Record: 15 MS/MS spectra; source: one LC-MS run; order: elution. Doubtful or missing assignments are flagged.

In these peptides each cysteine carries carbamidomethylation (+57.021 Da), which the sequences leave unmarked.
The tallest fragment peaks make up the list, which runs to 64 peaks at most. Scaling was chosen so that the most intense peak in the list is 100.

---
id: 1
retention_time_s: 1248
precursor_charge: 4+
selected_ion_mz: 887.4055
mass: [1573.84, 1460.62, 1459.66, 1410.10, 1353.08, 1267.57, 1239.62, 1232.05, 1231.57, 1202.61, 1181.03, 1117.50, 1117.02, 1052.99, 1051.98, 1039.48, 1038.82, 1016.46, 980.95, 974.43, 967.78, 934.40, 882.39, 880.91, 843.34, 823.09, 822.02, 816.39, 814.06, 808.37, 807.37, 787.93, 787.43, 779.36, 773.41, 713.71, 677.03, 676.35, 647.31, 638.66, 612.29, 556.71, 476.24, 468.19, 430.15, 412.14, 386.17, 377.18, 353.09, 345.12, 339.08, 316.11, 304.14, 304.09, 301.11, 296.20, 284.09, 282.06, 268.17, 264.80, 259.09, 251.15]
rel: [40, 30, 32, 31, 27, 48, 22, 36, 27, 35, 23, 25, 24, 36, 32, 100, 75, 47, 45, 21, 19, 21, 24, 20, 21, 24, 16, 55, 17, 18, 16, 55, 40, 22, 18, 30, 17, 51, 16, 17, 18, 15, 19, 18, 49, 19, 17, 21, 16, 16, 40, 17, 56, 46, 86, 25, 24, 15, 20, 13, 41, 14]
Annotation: b3-NH3 (284.09), PVV internal (296.20), b3 (301.11), GEE internal (316.11), VNGD internal (386.17), b4-H2O (412.14), b4 (430.15), y4 (476.24), y14^2 (816.39), y15^2 (880.91), prec-NH3^4 (882.39), y17^2 (980.95), y18^2 (1016.46), y29^3 (1038.82), y19^2 (1051.98), y21^2 (1181.03), y22^2 (1231.57), y25^2 (1353.08), y26^2 (1410.10), y27^2 (1459.66)
What it could be:
- NGEEPVVNGDATEEAAAEEPKEQAEESKEEEAK picked at isotope +3 | 80%
- NGEEPVVN(+0.98)GDATEEAAAEEPKEQAEESKEEEAK picked at isotope +2 | 10%
The 1 Da shift has two readings: isotope or deamidation.

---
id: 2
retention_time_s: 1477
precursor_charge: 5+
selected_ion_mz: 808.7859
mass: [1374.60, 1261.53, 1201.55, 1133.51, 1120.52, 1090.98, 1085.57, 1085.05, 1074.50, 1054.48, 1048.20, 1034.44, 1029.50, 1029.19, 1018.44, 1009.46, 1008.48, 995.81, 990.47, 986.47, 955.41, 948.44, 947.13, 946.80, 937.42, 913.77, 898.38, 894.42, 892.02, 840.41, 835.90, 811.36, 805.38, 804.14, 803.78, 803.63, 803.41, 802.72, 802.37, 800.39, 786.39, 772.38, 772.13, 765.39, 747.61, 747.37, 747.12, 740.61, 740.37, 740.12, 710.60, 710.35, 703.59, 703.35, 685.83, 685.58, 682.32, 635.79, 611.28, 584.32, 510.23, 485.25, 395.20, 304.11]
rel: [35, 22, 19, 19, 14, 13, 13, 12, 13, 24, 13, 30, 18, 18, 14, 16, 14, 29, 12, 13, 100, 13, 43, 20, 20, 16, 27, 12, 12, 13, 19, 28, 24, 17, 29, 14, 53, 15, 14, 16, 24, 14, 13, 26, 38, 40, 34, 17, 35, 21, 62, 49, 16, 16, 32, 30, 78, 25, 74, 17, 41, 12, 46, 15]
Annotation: y3 (395.20), y4 (510.23), y5 (611.28), y6 (682.32), b13-H2O^2 (710.35), b7 (765.39), prec-NH3^5 (805.38), y7 (811.36), y8 (898.38), b25^3 (947.13), y9 (955.41), y18^2 (1008.48), b9 (1009.46), y10 (1054.48), b10-NH3 (1120.52), y11 (1201.55)
What it could be:
- HLIQSADEN(+0.98)KDGKLSEEEIAQHHEVFVGSEATDYGR | 55%
- HLIQSADENKDGKLSEEEIAQHHEVFVGSEATDYGR picked at isotope +1 | 25%

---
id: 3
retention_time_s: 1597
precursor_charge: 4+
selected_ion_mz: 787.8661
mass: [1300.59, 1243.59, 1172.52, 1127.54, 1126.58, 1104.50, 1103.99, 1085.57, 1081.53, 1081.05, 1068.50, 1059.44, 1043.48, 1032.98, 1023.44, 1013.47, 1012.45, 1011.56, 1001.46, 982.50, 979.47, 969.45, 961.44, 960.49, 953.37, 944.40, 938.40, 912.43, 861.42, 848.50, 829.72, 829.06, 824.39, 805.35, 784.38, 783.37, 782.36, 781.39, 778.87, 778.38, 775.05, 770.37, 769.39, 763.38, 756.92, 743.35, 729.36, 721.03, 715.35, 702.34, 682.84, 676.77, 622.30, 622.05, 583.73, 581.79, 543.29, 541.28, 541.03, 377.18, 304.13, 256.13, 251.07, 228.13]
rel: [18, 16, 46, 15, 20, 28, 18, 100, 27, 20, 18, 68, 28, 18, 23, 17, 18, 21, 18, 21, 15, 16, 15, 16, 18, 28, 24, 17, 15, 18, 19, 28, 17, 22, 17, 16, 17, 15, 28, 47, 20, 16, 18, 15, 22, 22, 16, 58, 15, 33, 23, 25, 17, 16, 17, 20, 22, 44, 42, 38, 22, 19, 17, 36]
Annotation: y15^2 (805.35), y8 (824.39), y9-NH3 (944.40), y9 (961.44), y19^2 (1023.44)
What it could be:
- LTITGATVENTGSYECTATNTHGTDM(+15.99)GLSK picked at isotope +2 | 55%

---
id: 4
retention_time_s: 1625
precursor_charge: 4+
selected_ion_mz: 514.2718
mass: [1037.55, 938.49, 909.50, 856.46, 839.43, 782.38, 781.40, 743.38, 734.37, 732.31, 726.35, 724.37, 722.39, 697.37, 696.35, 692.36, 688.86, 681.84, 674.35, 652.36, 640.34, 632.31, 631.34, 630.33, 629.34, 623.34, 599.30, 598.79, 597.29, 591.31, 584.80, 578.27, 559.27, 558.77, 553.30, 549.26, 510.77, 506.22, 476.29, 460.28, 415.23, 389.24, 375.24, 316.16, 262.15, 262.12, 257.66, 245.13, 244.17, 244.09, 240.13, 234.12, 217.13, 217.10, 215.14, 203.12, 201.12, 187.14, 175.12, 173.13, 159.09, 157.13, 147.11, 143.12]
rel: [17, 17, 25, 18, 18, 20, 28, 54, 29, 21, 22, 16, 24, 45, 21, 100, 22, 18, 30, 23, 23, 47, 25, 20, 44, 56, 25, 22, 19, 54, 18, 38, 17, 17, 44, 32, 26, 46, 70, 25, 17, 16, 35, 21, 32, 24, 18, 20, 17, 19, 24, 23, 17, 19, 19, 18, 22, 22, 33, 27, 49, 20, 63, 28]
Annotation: y1 (147.11), W immonium (159.09), y2 (244.17), y5^2 (257.66), PFA internal (316.16), b9^2 (549.26), b5-H2O (578.27), b10^2 (598.79), b10^2 M+1 (599.30), y6 (629.34), y7-NH3 (726.35), y7 (743.38), y8-NH3 (839.43), y8 (856.46)
What it could be:
- SDQKHWPFAVINDGGRPK picked at isotope +2 | 90%
Modifications: none
Monoisotopic mass: 2051.0337 Da
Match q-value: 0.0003
Residues whose order the peaks leave open: S1-A9, G14-R16

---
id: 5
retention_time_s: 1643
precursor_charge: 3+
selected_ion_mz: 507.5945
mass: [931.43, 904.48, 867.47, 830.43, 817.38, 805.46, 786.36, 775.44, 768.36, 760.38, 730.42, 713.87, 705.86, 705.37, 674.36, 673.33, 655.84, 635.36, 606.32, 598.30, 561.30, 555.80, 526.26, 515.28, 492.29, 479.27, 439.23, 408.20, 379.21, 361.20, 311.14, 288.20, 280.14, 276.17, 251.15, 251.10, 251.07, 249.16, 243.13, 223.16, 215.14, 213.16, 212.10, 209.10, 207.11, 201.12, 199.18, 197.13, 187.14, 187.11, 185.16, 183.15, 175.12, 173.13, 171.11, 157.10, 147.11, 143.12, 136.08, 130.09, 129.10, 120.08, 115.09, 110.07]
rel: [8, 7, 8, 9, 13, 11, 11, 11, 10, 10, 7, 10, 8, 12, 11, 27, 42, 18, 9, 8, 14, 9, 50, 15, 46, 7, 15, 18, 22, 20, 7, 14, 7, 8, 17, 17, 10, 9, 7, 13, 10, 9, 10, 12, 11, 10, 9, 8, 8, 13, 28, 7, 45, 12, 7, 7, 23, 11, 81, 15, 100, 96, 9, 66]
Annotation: H immonium (110.07), F immonium (120.08), Y immonium (136.08), y1 (175.12), PN internal (212.10), a2 (223.16), SY internal (251.10), b2 (251.15), y2 (276.17), b3-H2O (361.20), b3 (379.21), y3 (439.23), b4 (492.29), y4 (526.26), y5 (673.33), prec^2 (760.38), y7 (817.38), y8 (931.43)
What it could be:
- HIQLPNGSFSYTR picked at isotope +1 | 98%
Modifications: none
Monoisotopic mass: 1518.7579 Da
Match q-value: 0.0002
Residues whose order the peaks leave open: H1-I2, G7-S8

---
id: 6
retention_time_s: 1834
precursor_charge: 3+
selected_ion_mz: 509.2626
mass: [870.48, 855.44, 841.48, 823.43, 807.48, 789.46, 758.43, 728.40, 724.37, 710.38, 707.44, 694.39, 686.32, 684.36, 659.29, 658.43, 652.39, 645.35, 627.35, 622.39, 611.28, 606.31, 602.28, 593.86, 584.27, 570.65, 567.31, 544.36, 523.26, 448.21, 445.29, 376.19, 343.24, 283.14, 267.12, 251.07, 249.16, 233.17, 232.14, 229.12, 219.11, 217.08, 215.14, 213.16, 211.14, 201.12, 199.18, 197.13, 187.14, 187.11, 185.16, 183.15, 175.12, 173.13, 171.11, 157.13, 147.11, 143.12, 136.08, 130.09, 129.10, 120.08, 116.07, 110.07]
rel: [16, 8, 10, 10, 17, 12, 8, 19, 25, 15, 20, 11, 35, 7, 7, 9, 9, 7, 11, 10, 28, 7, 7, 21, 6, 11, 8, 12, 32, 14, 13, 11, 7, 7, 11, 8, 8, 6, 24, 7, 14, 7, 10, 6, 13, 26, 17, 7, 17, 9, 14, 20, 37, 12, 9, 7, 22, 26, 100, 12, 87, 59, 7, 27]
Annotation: Y immonium (136.08), y1 (175.12), y2 (232.14), y4 (448.21), b6-H2O (584.27), b6 (602.28), y5 (611.28), y6 (724.37), y7 (823.43)
What it could be:
- SDAQTVVVLYTDGR picked at isotope +2 | 99%
Modifications: none
Monoisotopic mass: 1522.7627 Da
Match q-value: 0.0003
Residues whose order the peaks leave open: S1-V6, T11-D12

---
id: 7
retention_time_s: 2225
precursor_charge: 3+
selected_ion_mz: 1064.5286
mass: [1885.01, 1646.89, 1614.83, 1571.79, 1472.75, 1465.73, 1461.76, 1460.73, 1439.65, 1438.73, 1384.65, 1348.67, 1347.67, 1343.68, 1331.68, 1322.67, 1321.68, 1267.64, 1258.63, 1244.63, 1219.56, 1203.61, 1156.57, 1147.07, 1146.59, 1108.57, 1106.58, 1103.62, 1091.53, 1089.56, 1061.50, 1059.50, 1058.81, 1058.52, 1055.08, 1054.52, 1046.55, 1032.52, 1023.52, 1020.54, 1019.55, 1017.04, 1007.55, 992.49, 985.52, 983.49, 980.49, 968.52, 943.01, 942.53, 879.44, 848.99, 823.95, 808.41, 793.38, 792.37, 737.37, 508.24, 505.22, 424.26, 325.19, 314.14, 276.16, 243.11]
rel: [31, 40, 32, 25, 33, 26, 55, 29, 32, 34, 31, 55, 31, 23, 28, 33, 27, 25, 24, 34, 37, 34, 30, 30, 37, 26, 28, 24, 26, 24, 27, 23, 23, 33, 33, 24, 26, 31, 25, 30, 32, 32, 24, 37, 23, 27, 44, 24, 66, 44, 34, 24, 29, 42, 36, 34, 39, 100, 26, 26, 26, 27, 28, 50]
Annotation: b2 (243.11), y14^2 (823.95), y8 (942.53), y25^3 (983.49), y17-NH3^2 (1023.52), prec-NH3^3 (1058.52), y18^2 (1089.56), y19^2 (1147.07), y20^2 (1203.61), y21-H2O^2 (1258.63), y21^2 (1267.64), y22-H2O^2 (1322.67), y22^2 (1331.68), y25-H2O^2 (1465.73), y14 (1646.89)
What it could be:
- NQASQQQLN(+0.98)DQCKPVEEHINQLVEALR picked at isotope +1 | 80%
- DIKEKLNYVALDFEQEM(+15.99)QTAASSSSLEK picked at isotope +1 | 5%

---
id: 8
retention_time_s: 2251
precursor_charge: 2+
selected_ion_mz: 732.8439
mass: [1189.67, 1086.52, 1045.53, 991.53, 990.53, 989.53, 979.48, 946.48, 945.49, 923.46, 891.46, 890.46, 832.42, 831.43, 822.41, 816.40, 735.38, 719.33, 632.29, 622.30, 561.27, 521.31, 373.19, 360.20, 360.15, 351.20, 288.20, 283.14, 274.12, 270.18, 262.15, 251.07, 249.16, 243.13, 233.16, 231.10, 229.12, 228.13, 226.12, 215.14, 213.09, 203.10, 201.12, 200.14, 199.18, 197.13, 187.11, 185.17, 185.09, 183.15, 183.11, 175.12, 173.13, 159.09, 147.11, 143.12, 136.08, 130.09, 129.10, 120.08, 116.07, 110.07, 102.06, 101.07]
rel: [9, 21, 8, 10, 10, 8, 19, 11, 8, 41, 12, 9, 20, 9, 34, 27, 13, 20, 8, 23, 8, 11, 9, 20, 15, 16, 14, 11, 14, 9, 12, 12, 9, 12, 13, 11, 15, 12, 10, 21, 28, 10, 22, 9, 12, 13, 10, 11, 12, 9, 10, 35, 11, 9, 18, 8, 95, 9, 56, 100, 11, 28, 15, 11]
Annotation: Q immonium (101.07), a1 (102.06), F immonium (120.08), Y immonium (136.08), SL-CO internal (173.13), y1 (175.12), SL-H2O internal (183.11), SL internal (201.12), a2 (203.10), b2-H2O (213.09), b2 (231.10), b3-H2O (360.15), y3 (360.20), y5 (622.30), y6 (735.38), y7 (822.41), y8 (923.46), y9 (1086.52)
What it could be:
- ETFYTSLFDQGR picked at isotope +1 | 99%
Modifications: none
Monoisotopic mass: 1462.6729 Da
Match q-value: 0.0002
Residues whose order the peaks leave open: E1-T2, F8-D9, Q10-G11

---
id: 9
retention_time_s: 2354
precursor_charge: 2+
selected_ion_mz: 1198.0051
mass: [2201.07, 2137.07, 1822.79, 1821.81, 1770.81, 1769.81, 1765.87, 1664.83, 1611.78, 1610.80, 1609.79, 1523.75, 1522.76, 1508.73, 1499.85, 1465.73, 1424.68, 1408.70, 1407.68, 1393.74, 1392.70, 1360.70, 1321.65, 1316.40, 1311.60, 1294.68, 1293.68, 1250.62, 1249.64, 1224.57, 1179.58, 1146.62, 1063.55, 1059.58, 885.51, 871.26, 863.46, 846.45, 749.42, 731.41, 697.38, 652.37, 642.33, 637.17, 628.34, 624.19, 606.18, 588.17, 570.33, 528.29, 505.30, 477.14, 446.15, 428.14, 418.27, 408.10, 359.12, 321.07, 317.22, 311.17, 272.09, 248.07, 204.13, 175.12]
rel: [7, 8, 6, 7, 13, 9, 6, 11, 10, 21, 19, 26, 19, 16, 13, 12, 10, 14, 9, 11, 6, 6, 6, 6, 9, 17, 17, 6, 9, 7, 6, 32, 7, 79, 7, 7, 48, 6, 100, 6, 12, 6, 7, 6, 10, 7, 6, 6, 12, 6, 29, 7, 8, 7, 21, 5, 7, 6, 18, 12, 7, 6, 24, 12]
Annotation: y2 (204.13), b3-H2O (272.09), y3 (317.22), b4-H2O (359.12), SCC internal (408.10), y4 (418.27), b5-H2O (446.15), y5 (505.30), b6-H2O (606.18), b6 (624.19), y6 (652.37), y7-H2O (731.41), y7 (749.42), y8 (863.46), b8 (871.26)
What it could be:
- DSSSSCCSGGDFSPTNPFSTLGK | 90%
Modifications: only the fixed ones
Monoisotopic mass: 2393.9740 Da
Error: +9.0 ppm
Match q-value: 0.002
Residues whose order the peaks leave open: D1-C6, C7-S8, G9-T15, G22-K23

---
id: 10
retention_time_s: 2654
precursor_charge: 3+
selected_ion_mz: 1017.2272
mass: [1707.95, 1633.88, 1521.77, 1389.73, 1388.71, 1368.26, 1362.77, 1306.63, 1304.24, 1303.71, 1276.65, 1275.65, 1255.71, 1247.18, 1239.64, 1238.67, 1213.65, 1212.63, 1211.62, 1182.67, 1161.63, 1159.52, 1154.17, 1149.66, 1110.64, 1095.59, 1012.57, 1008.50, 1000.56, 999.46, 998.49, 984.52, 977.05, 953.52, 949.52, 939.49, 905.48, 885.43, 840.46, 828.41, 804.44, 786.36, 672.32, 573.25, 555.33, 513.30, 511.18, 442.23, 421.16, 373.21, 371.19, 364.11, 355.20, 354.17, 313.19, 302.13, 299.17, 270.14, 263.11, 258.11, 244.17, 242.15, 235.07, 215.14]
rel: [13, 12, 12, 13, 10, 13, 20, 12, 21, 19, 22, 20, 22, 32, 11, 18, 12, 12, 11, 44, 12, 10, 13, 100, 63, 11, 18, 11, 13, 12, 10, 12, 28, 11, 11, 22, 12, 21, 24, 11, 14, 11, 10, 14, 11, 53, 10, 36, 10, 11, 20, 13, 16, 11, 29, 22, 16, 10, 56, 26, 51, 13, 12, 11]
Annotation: y2 (244.17), PAT internal (270.14), b3 (313.19), SPVA internal (355.20), IQE internal (371.19), b4 (442.23), y5 (513.30), b8 (828.41), y17^2 (977.05), y18^2 (1012.57), b11 (1095.59), y20^2 (1110.64), y21^2 (1154.17), y22^2 (1182.67), b22^2 (1211.62), y11-NH3 (1238.67), y23^2 (1247.18), y11 (1255.71), y24^2 (1303.71), y25^2 (1368.26)
What it could be:
- AIQELEGSPVAPSRFPLPLQQYLPATPK picked at isotope +2 | 90%
Modifications: none
Monoisotopic mass: 3046.6492 Da
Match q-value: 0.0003
Residues whose order the peaks leave open: A1-Q3, P9-V10, P12-L17, P18-Y22, P24-T26, P27-K28

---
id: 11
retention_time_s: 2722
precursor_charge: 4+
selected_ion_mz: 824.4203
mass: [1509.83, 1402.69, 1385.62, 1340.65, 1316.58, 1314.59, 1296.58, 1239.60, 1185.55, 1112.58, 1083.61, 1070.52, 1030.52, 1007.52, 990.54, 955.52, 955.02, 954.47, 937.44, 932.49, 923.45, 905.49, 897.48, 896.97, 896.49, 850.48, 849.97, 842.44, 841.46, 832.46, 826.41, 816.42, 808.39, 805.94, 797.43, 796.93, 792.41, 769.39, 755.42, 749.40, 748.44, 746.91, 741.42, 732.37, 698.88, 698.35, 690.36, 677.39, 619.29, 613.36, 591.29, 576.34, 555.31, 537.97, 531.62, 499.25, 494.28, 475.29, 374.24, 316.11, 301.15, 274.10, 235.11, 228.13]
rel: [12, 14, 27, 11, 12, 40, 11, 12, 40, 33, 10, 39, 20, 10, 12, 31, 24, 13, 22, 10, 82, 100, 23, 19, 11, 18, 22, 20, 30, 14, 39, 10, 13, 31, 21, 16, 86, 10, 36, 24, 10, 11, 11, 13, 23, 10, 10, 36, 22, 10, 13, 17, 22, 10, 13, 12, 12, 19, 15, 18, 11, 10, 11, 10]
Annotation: LN internal (228.13), TAQ internal (301.15), AED internal (316.11), y3 (374.24), y4 (475.29), y5 (576.34), b5 (613.36), y6 (677.39), b12-NH3^2 (690.36), b12^2 (698.88), b13-NH3^2 (746.91), b13^2 (755.42), y7 (792.41), b14-H2O^2 (796.93), b14-NH3^2 (797.43), b14^2 (805.94), b15-H2O^2 (832.46), b15^2 (841.46), b16-H2O^2 (896.49), b16-NH3^2 (896.97), b16-NH3^2 M+1 (897.48), b16^2 (905.49), y8 (923.45), b17^2 (955.02), b17^2 M+1 (955.52), b18^2 (990.54), y9 (1070.52), b9 (1083.61), b20^2 (1112.58), y10 (1185.55), y11-H2O (1296.58), y11 (1314.59), y12 (1385.62), b13 (1509.83)
What it could be:
- KLEELNDKLQNAITAQVAEDFMDTTTNLK picked at isotope +1 | 99%
Modifications: none
Monoisotopic mass: 3292.6497 Da
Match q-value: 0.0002
Residues whose order the peaks leave open: K1-L5, N6-L9, Q10-A12, N27-K29

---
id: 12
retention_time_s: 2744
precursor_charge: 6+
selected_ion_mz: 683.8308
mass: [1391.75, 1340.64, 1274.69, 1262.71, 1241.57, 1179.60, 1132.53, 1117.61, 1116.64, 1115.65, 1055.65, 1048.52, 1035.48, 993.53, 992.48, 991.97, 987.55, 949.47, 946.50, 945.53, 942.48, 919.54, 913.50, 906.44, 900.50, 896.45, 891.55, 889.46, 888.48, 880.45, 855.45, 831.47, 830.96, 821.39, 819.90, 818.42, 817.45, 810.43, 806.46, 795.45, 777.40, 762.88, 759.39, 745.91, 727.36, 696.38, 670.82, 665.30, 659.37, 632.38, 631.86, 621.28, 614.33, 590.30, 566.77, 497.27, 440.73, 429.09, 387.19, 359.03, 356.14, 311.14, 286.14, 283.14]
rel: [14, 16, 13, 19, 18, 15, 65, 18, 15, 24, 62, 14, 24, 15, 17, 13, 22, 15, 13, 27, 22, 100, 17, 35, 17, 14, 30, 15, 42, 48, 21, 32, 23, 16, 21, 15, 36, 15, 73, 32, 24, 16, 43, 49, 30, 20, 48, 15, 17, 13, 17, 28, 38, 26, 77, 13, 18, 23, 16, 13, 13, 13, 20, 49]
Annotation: LGD internal (286.14), LGDT internal (387.19), b8^2 (440.73), b9^2 (497.27), b11^2 (590.30), y11^2 (621.28), y12^2 (670.82), y13^2 (727.36), y7 (759.39), y14^2 (762.88), y15^2 (819.90), b15-H2O^2 (821.39), b8 (880.45), y8 (896.45), y19^2 (991.97), b18-H2O^2 (992.48), b9 (993.53), y29^3 (1035.48), y20^2 (1048.52), b11 (1179.60), y11 (1241.57), y12 (1340.64)
What it could be:
- KHETLEAAIADYSETVNELGDTANALVESEHPESEAVK picked at isotope +1 | 80%
- KHETLEAAIADYSETVN(+0.98)ELGDTANALVESEHPESEAVK | 10%
The 1 Da shift has two readings: isotope or deamidation.

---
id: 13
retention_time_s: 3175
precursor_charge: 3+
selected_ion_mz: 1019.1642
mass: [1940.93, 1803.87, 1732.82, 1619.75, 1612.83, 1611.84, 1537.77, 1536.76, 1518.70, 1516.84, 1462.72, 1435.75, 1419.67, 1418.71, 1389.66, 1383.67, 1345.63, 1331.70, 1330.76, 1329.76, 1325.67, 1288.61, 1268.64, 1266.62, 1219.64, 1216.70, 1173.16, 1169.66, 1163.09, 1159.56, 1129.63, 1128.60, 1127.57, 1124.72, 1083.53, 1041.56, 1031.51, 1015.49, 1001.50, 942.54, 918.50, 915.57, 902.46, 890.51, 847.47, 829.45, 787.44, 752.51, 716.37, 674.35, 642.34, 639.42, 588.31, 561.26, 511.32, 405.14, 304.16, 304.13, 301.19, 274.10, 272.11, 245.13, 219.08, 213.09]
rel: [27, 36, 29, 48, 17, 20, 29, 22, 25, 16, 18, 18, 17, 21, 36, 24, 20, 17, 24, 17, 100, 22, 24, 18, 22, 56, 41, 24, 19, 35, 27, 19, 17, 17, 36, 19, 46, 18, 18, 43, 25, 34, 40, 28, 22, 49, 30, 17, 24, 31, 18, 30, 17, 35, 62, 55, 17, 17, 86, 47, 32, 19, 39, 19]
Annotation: DP internal (213.09), b2 (219.08), b3-H2O (272.11), SAD internal (274.10), y2 (304.16), b4 (405.14), y4 (561.26), y5 (674.35), y6 (787.44), y7 (902.46), y8 (1031.51), y19^2 (1127.57), y9 (1159.56), y20^2 (1163.09), y21^2 (1219.64), y22-NH3^2 (1268.64), y10 (1288.61), y23^2 (1325.67), y11 (1389.66), y25^2 (1418.71), b14 (1435.75), y12 (1518.70), b15 (1536.76), b15 M+1 (1537.77), y13 (1619.75), y14 (1732.82), y15 (1803.87), y16 (1940.93)
What it could be:
- MSADPDLASILHALTETEQEDLIQEER picked at isotope +1 | 99%
Modifications: none
Monoisotopic mass: 3053.4499 Da
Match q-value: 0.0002
Residues whose order the peaks leave open: M1-S2, A3-D4, P5-D6, S9-L11, Q24-E25, E26-R27

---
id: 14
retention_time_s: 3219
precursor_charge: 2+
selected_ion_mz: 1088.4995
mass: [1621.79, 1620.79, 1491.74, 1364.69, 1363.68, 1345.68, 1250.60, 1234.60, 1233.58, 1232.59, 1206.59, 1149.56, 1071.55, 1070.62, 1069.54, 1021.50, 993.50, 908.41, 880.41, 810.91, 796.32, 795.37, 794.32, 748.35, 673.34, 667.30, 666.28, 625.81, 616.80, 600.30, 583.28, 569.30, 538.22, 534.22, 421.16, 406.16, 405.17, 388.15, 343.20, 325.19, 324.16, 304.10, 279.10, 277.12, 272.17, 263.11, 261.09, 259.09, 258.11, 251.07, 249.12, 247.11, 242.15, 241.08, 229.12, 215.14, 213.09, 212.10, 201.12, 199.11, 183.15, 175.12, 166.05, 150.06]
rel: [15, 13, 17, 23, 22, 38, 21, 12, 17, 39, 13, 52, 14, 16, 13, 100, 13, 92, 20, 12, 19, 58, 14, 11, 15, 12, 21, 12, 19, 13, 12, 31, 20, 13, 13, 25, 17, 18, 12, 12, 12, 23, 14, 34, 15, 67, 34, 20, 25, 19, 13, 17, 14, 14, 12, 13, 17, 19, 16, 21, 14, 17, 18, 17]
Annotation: y1 (150.06), TI internal (215.14), EE-H2O internal (241.08), IQ internal (242.15), EF-CO internal (249.12), EE internal (259.09), y2-H2O (261.09), EF internal (277.12), y2 (279.10), IQT-H2O internal (325.19), IQT internal (343.20), EFE-H2O internal (388.15), EFE internal (406.16), QEFE internal (534.22), b5 (538.22), b11-H2O^2 (616.80), b11^2 (625.81), b6 (666.28), b12-H2O^2 (673.34), b14^2 (810.91), b8 (908.41), a9 (993.50), b9 (1021.50), b10 (1149.56), b11-H2O (1232.59), b11-NH3 (1233.58), b11 (1250.60), b12-H2O (1345.68), b12 (1363.68), b12 M+1 (1364.69), b13 (1491.74), b14 (1620.79), b14 M+1 (1621.79)
What it could be:
- HAEAEQELIQTIQEFEEM picked at isotope +1 | 99%
Modifications: none
Monoisotopic mass: 2173.9838 Da
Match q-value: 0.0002
Residues whose order the peaks leave open: H1-E5, E7-L8, F15-E16

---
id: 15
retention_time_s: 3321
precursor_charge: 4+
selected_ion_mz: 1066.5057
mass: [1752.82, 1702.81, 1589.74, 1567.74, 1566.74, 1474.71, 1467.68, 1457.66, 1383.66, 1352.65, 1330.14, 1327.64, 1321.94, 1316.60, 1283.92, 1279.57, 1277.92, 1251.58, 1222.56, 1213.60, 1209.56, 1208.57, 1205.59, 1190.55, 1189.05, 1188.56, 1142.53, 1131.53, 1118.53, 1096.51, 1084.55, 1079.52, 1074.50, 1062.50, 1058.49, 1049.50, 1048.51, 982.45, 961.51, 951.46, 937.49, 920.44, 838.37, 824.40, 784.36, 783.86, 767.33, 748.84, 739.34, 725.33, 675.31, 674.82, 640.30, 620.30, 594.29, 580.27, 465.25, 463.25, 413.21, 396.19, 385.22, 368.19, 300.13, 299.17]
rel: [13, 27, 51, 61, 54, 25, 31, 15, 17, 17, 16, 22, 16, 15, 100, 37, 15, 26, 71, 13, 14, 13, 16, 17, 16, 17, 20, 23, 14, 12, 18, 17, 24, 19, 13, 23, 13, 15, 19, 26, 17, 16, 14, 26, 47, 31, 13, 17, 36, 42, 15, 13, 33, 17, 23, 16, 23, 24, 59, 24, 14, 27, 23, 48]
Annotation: b3 (299.17), GQN internal (300.13), a4 (385.22), b4-NH3 (396.19), b4 (413.21), y4 (463.25), b6-NH3 (580.27), y5 (594.29), y6 (725.33), y7 (824.40), y15^2 (920.44), y8 (937.49), y18^2 (1049.50), b20-NH3^2 (1074.50), y9 (1084.55), b21-NH3^2 (1131.53), y20^2 (1142.53), y10 (1213.60), y32^3 (1222.56), y33^3 (1251.58), y34^3 (1283.92), y35^3 (1321.94), y11 (1327.64), y37^3 (1383.66), y12-NH3 (1457.66), y12 (1474.71), y13 (1589.74), y14 (1702.81)
What it could be:
- LGQNPSPSELEDLIRDVDADNSGHIDFNEFLVMMSQTK picked at isotope +1 | 95%
Modifications: none
Monoisotopic mass: 4260.9944 Da
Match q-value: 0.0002
Residues whose order the peaks leave open: G2-Q3, P7-D18, A19-D20, N21-G23, S35-K38

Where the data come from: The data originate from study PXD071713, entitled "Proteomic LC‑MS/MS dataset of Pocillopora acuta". The sample analysed here came from Pocillopora acuta. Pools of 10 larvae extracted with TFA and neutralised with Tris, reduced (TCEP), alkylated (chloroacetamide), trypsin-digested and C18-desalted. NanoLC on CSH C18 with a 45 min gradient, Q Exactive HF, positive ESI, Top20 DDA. Conditions of this sample: material: whole larvae (pool of 10); time: planula larva. Proteolysis: trypsin. Acquisition: HCD on Q Exactive HF.